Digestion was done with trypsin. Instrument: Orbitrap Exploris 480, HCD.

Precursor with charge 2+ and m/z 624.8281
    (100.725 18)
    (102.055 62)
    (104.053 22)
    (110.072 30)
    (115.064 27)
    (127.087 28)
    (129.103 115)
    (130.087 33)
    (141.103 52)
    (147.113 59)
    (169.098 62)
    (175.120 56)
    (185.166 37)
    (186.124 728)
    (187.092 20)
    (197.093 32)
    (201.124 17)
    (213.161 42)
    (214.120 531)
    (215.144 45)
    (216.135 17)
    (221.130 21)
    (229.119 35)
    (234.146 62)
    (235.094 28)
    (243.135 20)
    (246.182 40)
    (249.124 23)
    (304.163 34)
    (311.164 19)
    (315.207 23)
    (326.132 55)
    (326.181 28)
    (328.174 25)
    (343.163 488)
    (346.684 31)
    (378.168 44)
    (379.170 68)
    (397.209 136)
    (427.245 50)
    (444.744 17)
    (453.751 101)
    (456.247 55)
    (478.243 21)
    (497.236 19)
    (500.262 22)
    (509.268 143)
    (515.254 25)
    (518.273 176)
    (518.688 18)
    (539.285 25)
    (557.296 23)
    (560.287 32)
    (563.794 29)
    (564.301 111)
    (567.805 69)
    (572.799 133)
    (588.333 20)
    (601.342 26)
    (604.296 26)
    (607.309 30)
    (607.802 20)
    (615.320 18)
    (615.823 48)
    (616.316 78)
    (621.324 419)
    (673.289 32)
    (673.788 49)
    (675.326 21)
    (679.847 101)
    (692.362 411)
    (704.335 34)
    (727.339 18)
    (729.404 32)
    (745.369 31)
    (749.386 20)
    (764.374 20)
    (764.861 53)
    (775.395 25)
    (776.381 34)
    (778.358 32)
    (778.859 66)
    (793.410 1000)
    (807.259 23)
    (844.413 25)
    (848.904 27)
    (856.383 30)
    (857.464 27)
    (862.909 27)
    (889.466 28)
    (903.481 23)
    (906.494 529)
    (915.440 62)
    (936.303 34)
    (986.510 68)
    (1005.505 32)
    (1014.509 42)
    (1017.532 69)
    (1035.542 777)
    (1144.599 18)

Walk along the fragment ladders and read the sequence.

The neutral mass calculated from the precursor m/z 624.8281 and charge 2+ is 1247.642 Da.

Series: y; read from: C-terminus; start: water plus a proton (19.018):
y1 175.120: +156.102 = R
y2 328.174: +153.054 = H(+15.99)
y3 427.245: +99.071 = V
y4 564.301: +137.056 = H
y5 621.324: +57.023 = G
y6 692.362: +71.038 = A
y7 793.410: +101.048 = T
y8 906.494: +113.084 = L/I
y9 1035.542: +129.048 = E
From the end of the y ladder to the whole peptide (MH+): 213.11 = maybe G + R, or N + V; order not shown

Take a proton (1.007) as the start and read the b series from the N-terminus:
b2 214.120: +213.113 = maybe G + R, or N + V; order not shown
b3 343.163: +129.043 = E
b4 456.247: +113.084 = L/I
b5 557.296: +101.049 = T

These singly charged ions give only part of the sequence: [213.113 Da]ELTAGHVH(ox)R. Leu and Ile weigh the same, so both are written L.

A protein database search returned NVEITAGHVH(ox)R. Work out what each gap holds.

NV accounts for the 213.113 gap (calc. 213.111).
Its calculated mass is 1247.637 Da, and the precursor gives 1247.642.

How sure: 0.90
Ions assigned:
793.41  y7+
1035.54  y9+
186.12  a2+
214.12  b2+
906.49  y8+
343.16  b3+
621.32  y5+
692.36  y6+
518.27  y9++
509.27  y9-H2O++
397.21  y7++
564.30  y4+
453.75  y8++
616.32  precursor-NH3++
567.81  y10++
1017.53  y9-H2O+
102.06  imm E
175.12  y1+
326.13  b3-NH3+
456.25  b4+
427.25  y3+
615.82  precursor-H2O++
229.12  VE internal
776.38  y7-NH3+
197.09  b2-NH3+
346.68  y6++
110.07  imm H
889.47  y8-NH3+
604.30  y5-NH3+
539.29  b5-H2O+
328.17  y2+
775.40  y7-H2O+
557.30  b5+
243.14  EI internal
311.16  y5++
444.74  y8-H2O++
201.12  VE-CO internal